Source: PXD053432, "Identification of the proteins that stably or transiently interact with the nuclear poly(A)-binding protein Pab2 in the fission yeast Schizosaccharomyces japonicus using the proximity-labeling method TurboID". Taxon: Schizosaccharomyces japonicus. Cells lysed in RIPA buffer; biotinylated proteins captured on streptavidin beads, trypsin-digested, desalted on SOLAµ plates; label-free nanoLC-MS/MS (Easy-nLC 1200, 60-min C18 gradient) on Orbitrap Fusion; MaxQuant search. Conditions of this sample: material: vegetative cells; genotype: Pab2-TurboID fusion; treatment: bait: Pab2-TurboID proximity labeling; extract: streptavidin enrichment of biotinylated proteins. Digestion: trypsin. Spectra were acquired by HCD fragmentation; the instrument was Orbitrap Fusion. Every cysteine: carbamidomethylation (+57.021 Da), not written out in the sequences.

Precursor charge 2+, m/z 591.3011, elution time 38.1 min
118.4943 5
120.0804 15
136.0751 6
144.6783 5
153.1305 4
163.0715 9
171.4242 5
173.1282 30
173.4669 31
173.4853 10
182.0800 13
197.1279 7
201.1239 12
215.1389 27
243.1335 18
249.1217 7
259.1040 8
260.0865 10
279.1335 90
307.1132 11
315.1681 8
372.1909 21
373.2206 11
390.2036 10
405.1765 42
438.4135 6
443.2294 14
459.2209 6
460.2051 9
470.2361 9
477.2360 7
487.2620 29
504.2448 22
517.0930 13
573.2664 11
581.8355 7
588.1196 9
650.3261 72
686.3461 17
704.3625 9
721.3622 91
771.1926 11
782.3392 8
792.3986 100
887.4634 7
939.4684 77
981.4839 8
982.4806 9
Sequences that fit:
1) ELFAAYNPTR [0.99]
Theoretical neutral mass: 1180.5877 Da
Explained intensity: 52%
Backbone bonds with an ion: 6 of 9
Species: Schizosaccharomyces japonicus
Precursor neutral mass: 1180.588 Da
Identified fragments: y_3 = 373.2206, y_4 = 487.2620, y_5 = 650.3261, y_6 = 721.3622, y_7 = 792.3986, y_8 = 939.4684, y_8^2 = 470.2361, b_2 = 243.1335, b_3 = 390.2036, b_3-18 = 372.1909, b_4-18 = 443.2294, a_2 = 215.1389, F immonium = 120.0804, Y immonium = 136.0751